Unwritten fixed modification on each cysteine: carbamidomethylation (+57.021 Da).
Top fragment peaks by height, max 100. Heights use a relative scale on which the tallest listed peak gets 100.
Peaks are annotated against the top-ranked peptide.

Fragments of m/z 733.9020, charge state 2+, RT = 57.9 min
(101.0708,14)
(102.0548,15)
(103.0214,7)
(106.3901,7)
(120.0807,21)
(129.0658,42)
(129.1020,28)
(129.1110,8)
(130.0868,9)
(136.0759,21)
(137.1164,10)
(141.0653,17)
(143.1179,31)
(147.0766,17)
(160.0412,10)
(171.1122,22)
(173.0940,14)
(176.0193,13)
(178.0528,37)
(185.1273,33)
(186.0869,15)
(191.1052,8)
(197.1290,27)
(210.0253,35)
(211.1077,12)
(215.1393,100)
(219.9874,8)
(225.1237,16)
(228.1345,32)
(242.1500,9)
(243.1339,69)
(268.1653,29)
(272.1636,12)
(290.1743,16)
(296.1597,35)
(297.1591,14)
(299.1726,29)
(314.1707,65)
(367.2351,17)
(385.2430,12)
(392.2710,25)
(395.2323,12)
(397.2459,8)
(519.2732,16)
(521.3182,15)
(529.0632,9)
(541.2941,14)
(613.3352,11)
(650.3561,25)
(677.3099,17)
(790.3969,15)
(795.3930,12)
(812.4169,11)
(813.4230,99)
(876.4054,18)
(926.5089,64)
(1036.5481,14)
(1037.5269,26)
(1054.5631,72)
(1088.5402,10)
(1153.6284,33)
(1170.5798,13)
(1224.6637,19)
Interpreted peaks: 392.27 = y3; 521.32 = y4; 650.36 = y5; 813.42 = y6; 926.51 = y7; 1054.56 = y8; 1153.63 = y9; 1224.66 = y10; 243.13 = b2; 314.17 = b3; 541.29 = b5; 137.12 = y1-H2O; 1036.55 = y8-H2O; 1037.53 = y8-NH3; 519.27 = y8-NH3²⁺; 225.12 = b2-H2O; 296.16 = b3-H2O; 395.23 = b4-H2O; 102.05 = a1; 215.14 = a2; 143.12 = internal-AV-CO; 171.11 = internal-AV; 185.13 = internal-LA; 228.13 = internal-VQ; 242.15 = internal-QI; 299.17 = internal-AVQ; 101.07 = immonium Q; 136.08 = immonium Y
Best hit: ELAVQIYEEAR(+10)K(+8)
Confidence in the match: 0.99
Other possibilities: -
Modifications: a heavy SILAC label on R11 and a heavy SILAC label on K12 | Calculated mass: 1465.7896 Da | Intensity explained: 63% | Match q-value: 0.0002 | Order not shown by the fragments: E1-L2, A10-K12

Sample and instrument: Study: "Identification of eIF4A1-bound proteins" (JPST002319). Sample from Homo sapiens. The sample: strain: HEK293; material: cells; extract: streptavidin pulldown; silac mix: light naive cells vs heavy SBP-tagged eIF4A1-expressing cells. Proteolysis was carried out with trypsin. Recorded on Q Exactive.